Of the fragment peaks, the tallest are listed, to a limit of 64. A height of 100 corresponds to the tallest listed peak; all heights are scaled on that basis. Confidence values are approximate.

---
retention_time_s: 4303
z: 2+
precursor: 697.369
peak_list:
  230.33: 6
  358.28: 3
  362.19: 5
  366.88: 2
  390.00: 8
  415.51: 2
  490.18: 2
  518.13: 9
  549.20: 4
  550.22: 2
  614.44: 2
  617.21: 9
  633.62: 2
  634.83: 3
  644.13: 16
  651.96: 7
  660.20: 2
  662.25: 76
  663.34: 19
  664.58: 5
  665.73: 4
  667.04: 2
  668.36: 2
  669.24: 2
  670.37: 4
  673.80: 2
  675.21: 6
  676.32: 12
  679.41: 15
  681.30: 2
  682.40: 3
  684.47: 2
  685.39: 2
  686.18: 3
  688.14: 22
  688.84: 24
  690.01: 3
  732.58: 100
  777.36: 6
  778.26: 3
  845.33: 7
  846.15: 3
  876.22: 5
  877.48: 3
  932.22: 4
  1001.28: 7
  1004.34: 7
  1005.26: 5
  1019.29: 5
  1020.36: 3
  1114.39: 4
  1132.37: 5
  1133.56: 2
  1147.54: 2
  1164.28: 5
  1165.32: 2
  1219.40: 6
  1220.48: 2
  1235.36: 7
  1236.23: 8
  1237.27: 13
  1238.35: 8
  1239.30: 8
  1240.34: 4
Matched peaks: 362.19: a1 | 390.00: b1 | 490.18: a2 | 518.13: b2 | 549.20: y5 | 550.22: y5 iso1 | 617.21: b3 | 644.13: y6-H2O | 662.25: y6 | 663.34: y6 iso1 | 688.14: parent-H2O++ | 732.58: b4 | 777.36: y7 | 778.26: y7 iso1 | 845.33: b5 | 846.15: b5 iso1 | 876.22: y8 | 932.22: b6 | 1001.28: b7-H2O | 1004.34: y9 | 1005.26: y9 iso1 | 1019.29: b7 | 1020.36: b7 iso1 | 1114.39: b8-H2O | 1132.37: b8 | 1133.56: b8 iso1 | 1219.40: b9 | 1220.48: b9 iso1
Best match: (tmt)-C(cam)QVDLSSLSR - 0.99
Calculated monoisotopic mass: 1392.7234 Da | Explained intensity: 66% | Bond coverage: 9 of 9 | Protein: Multiple C2 and transmembrane domain-containing protein 1 (Mctp1, E9PV86) | Order taken from the database: none

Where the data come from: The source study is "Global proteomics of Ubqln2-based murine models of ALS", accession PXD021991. The study's record names Homo sapiens and Mus musculus. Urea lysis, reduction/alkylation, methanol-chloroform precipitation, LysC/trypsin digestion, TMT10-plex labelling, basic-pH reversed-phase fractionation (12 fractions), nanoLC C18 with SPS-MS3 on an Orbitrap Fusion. The sample: material: hippocampus; tmt channels: Ubqln2 knockout and wild type littermates mixed; method: TMT10-plex SPS-MS3, Orbitrap Fusion; fraction: 5. Proteolysis: trypsin. The spectra were recorded with CID fragmentation. Fragment tolerance: 0.5 m/z.